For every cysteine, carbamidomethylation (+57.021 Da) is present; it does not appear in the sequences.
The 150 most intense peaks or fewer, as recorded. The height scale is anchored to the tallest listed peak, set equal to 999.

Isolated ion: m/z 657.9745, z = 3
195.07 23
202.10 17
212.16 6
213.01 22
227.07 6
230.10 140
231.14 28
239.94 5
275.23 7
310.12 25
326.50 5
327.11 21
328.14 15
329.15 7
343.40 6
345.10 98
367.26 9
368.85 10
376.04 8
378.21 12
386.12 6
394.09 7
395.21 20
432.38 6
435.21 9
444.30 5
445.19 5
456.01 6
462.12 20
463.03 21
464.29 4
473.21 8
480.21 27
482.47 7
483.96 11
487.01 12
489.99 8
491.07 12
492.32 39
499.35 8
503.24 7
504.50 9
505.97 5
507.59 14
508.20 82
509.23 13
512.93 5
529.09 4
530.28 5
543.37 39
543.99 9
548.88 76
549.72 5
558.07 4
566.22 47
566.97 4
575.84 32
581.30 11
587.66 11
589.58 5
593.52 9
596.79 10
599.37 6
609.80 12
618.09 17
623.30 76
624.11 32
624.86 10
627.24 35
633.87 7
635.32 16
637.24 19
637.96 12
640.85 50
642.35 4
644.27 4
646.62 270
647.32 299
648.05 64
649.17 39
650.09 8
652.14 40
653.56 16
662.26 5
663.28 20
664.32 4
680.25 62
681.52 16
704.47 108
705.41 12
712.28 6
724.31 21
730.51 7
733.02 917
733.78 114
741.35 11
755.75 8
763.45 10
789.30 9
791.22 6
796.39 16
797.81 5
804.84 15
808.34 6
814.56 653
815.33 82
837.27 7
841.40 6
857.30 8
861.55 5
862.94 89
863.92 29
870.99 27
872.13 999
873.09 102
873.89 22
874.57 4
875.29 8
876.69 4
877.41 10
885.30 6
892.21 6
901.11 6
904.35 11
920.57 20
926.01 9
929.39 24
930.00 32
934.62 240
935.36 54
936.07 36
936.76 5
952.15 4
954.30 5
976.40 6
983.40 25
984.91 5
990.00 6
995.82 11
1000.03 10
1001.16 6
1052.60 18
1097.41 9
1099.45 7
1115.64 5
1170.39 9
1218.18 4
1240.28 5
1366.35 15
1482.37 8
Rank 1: NDDYGDPVINDNHATALK (confident)
Modified residues: none
Molecular formula: C83H126N24O32
Precursor mass error: +2.4 ppm
Share of listed intensity explained: 62%
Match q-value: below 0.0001
Protein: Phosphoribosylaminoimidazole-succinocarboxamide synthase (purC, A0AAC9QVI7)
Residues: 124-141
Organism: Eubacterium limosum
Precursor neutral mass: 1970.902 Da
Order not fixed by the main ion series: P7-V8, N10-K18
Peak labels: 213.01 b2-NH3, 230.10 b2, 327.11 b3-H2O, 345.10 b3, 480.21 a4, 492.32 y9^2, 508.20 b4, 509.23 b4 13C, 548.88 y10^2, 623.30 y6-NH3, 624.11 y6-NH3 13C, 647.32 y12^2, 663.28 b6-NH3, 664.32 b6-NH3 13C, 680.25 b6, 704.47 y13^2, 733.02 y14^2, 814.56 y15^2, 862.94 y16-H2O^2, 872.13 y16^2, 929.39 y17^2, 983.40 y9

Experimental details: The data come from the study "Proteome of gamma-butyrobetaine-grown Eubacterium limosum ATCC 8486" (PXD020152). Taxon: Eubacterium limosum. Experimental condition: strain: ATCC 8486; genome: CP019962.1; material: cells; treatment: gamma-butyrobetaine as growth substrate; dose: 50 mM; medium: defined anaerobic low salt medium. Digestion was done with trypsin. The instrument used was Orbitrap Fusion. Fragments were measured at unit resolution, so match them within 0.5 m/z.